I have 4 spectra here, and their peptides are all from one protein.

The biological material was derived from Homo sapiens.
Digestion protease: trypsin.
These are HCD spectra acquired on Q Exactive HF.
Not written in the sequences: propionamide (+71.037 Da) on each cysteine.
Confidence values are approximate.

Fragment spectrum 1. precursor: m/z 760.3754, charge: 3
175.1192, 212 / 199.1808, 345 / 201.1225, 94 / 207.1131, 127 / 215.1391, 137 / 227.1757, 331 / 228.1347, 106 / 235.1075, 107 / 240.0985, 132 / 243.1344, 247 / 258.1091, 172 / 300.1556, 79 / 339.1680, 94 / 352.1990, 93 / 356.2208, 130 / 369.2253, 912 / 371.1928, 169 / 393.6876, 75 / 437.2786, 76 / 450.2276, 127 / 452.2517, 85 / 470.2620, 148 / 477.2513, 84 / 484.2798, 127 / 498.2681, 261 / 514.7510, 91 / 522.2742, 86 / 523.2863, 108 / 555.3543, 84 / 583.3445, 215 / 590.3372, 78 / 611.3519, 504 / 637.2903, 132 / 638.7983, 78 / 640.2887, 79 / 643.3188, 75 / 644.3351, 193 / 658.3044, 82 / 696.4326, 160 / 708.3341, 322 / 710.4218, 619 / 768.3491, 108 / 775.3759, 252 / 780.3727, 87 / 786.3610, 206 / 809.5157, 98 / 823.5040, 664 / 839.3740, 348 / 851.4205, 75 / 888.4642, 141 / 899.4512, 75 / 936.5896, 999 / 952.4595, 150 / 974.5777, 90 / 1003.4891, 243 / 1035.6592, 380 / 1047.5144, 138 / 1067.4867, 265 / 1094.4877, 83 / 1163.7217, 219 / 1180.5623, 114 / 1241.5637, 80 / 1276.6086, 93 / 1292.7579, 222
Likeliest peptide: QEDVSVQLEALDIMADM[+15.9949]LSR - 98%
Peak assignments: 175.1192: y(1); 240.0985: b(2)-H2O; 258.1091: b(2); 522.2742: y(4); 637.2903: y(5); 640.2887: b(6)-H2O; 644.3351: y(6)-CH4SO; 658.3044: b(6); 708.3341: y(6); 768.3491: b(7)-H2O; 775.3759: y(7)-CH4SO; 786.3610: b(7); 839.3740: y(7); 888.4642: y(8)-CH4SO; 899.4512: b(8); 952.4595: y(8); 1003.4891: y(9)-CH4SO; 1067.4867: y(9); 1180.5623: y(10)

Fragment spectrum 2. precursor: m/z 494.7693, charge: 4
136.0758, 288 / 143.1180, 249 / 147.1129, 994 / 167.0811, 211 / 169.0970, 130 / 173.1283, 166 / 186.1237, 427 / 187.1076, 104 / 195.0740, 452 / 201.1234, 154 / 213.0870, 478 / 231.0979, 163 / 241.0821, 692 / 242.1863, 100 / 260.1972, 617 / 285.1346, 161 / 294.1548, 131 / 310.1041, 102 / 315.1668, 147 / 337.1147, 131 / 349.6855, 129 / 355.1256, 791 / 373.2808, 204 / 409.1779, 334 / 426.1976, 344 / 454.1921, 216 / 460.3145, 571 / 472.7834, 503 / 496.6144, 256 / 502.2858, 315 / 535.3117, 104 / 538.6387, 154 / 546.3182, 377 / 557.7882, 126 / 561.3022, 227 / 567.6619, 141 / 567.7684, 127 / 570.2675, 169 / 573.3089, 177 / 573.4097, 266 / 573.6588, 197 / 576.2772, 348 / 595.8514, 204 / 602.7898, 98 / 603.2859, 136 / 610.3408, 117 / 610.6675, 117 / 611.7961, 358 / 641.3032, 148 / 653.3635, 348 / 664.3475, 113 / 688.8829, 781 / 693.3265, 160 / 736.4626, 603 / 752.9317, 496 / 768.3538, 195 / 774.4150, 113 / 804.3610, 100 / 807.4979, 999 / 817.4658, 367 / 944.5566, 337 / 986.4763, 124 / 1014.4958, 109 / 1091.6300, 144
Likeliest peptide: EENVKADVFHAYLSLLK - 99%
Peak assignments: 136.0758: Imm-Y; 147.1129: y(1); 173.1283: internal LS-CO; 201.1234: internal LS; 231.0979: a(2); 241.0821: b(2)-H2O; 242.1863: y(2)-H2O; 260.1972: y(2); 285.1346: internal FH; 315.1668: internal KAD; 355.1256: b(3)-H2O; 373.2808: y(3); 454.1921: b(4)-H2O; 460.3145: y(4); 472.7834: y(8)^2; 502.2858: y(13)^3; 535.3117: y(14)^3; 546.3182: y(9)^2; 576.2772: b(10)-H2O^2; 595.8514: y(10)^2; 611.7961: b(11)-H2O^2; 653.3635: y(11)^2; 688.8829: y(12)^2; 693.3265: b(12)-H2O^2; 736.4626: y(6); 752.9317: y(13)^2; 768.3538: b(7)-H2O; 807.4979: y(7); 944.5566: y(8); 1014.4958: b(9)-H2O; 1091.6300: y(9)

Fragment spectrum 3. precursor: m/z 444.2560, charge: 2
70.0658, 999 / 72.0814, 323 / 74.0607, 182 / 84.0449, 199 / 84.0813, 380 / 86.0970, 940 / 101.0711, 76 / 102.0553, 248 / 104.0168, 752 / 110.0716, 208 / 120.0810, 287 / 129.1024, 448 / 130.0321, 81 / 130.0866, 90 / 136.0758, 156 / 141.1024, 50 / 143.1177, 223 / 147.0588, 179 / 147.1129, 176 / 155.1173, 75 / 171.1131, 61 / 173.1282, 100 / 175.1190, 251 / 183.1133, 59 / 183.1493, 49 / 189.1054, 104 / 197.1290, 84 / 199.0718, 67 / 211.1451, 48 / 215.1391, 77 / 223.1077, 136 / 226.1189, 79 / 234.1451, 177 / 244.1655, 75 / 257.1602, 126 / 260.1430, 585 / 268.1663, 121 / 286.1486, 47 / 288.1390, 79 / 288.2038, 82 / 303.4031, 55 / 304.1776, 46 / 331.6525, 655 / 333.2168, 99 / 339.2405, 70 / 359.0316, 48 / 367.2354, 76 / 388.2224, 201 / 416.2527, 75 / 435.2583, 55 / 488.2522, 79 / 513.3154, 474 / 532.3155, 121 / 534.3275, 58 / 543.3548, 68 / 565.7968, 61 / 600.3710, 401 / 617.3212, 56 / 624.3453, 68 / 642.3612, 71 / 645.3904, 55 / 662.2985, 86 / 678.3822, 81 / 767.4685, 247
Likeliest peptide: CLGPLVSK - 99%
Peak assignments: 70.0658: Imm-P; 72.0814: Imm-V; 84.0813: Imm-K-NH3; 86.0970: Imm-L/I; 129.1024: y(1)-H2O; 130.0866: y(1)-NH3; 147.0588: a(1); 147.1129: y(1); 215.1391: y(4)-NH3^2; 234.1451: y(2); 260.1430: a(2); 268.1663: internal LGP; 288.1390: b(2); 333.2168: y(3); 367.2354: internal GPLV; 543.3548: y(5); 600.3710: y(6)

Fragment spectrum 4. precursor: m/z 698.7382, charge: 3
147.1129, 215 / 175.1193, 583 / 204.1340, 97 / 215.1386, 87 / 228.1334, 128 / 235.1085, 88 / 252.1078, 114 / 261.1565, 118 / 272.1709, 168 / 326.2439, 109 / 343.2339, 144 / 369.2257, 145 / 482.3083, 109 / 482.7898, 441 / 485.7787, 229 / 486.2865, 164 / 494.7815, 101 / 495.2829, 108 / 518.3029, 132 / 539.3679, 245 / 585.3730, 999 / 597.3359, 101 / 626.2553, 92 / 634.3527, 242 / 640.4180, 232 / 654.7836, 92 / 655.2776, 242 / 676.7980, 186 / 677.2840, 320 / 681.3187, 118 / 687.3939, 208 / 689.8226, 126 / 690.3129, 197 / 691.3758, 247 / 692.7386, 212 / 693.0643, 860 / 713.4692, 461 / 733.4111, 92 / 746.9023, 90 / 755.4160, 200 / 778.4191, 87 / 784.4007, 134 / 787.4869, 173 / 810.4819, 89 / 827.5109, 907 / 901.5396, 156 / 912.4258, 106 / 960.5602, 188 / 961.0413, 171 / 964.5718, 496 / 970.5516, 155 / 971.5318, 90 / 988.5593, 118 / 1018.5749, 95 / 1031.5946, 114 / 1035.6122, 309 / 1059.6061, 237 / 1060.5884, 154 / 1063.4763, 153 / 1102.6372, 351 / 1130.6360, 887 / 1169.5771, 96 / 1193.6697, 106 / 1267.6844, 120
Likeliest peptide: RVALVTFNSAAHNKPSLIR - 99%
Peak assignments: 175.1193: y(1); 252.1078: internal HN; 482.7898: y(8)^2; 485.7787: b(9)-H2O^2; 494.7815: b(9)^2; 495.2829: b(9)^2+i; 518.3029: y(9)^2; 539.3679: b(5); 585.3730: y(5); 597.3359: y(11)^2; 634.3527: b(12)^2; 640.4180: b(6); 691.3758: b(13)^2; 692.7386: precursor-H2O^3; 693.0643: precursor-NH3^3; 713.4692: y(6); 746.9023: b(14)-NH3^2; 755.4160: b(14)^2; 778.4191: y(14)^2; 787.4869: b(7); 810.4819: y(7)-NH3; 827.5109: y(7); 901.5396: b(8); 960.5602: b(18)^2; 961.0413: y(18)-NH3^2; 964.5718: y(8); 970.5516: b(9)-H2O; 971.5318: b(9)-NH3; 988.5593: b(9); 1018.5749: y(9)-NH3; 1035.6122: y(9); 1059.6061: b(10); 1102.6372: a(11); 1130.6360: b(11); 1193.6697: y(11); 1267.6844: b(12)

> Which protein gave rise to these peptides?
Cullin-associated NEDD8-dissociated protein 1 (CAND1, Q86VP6).

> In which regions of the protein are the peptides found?
CLGPLVSK (71-78), QEDVSVQLEALDIMADMLSR (145-164), EENVKADVFHAYLSLLK (387-403), RVALVTFNSAAHNKPSLIR (1024-1042).

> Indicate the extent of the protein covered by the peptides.
Residues covered: 64; residues in the protein: 1230; coverage: 5%.